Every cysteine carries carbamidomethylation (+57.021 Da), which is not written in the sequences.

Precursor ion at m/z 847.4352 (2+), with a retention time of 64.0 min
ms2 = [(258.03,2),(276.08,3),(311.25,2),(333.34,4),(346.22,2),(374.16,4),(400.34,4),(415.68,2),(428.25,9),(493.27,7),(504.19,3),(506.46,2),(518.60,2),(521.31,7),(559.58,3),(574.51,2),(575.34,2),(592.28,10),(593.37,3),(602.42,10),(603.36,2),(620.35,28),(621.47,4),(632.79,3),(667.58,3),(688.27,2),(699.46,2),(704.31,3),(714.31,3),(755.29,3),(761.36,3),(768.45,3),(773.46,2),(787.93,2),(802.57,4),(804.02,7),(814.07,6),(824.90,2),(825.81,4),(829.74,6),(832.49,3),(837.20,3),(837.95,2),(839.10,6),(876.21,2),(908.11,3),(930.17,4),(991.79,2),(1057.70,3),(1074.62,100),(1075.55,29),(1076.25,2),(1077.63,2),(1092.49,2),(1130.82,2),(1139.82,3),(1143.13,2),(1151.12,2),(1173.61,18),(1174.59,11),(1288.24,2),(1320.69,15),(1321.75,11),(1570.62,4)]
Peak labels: y5 602.42, y9 1074.62, y11 1320.69, b4 374.16, b5 521.31, b6 620.35, b10 1092.49, b7-H2O 699.46, a4 346.22, a5 493.27, a6 592.28, y10 or b11-H2O 1173.61, y5 13C 603.36, b6 13C 621.47, y9 13C 1075.55, y11 13C 1321.75
ID: CGGVFVPFDIVNELK
Certainty: good
Modifications: only the fixed ones
Precursor mass error: +0.8 ppm
Backbone bonds with an ion: 4 of 14
Protein: Uncharacterized protein (ACA1_114830, L8H5V4)
Position in protein: 97-111
Precursor neutral mass: 1692.856 Da
Peptide ends: one end was not made by the enzyme
Residues the ladder does not order: C1-V4, P7-I10, V11-K15

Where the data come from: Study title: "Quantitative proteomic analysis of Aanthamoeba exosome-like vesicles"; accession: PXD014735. Source organism: Acanthamoeba castellanii. The digest was prepared with trypsin. The measurements used LTQ Orbitrap as the mass spectrometer and CID for fragmentation. The fragment scans are low resolution (about ±0.5 m/z).